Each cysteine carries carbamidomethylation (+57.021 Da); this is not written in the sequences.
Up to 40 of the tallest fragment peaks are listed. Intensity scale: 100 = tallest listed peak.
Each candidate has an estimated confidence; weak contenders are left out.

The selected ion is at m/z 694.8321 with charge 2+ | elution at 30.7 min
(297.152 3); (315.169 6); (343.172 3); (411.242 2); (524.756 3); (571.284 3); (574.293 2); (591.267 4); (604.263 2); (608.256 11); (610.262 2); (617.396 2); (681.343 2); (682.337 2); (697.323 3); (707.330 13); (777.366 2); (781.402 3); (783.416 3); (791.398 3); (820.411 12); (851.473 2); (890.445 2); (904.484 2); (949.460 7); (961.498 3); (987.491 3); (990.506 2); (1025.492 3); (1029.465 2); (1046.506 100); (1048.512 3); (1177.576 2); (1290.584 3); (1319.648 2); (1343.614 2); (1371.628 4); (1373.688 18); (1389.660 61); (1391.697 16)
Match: ADGVPELVGGGMMR (fairly confident, 90%)
Formula: C57H97N17O19S2; Calculated monoisotopic mass: 1387.6588 Da; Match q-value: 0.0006; Protein match: 3,4-dihydroxy-2-butanone 4-phosphate synthase (PDIGIT_LOCUS3434, A0A9W4XG24); Precursor neutral mass: 1387.650 Da
Fragment annotation:
y10	1046.506
y7	707.330
y8	820.411
y6	608.256
y9	949.460
b8	781.402
b7	682.337

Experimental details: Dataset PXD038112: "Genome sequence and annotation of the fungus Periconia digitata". The biological material was derived from Periconia digitata. Experimental condition: strain: Y3 (CNCM I-4278); material: mycelium. Protein cleavage by trypsin. Instrument used: timsTOF Pro.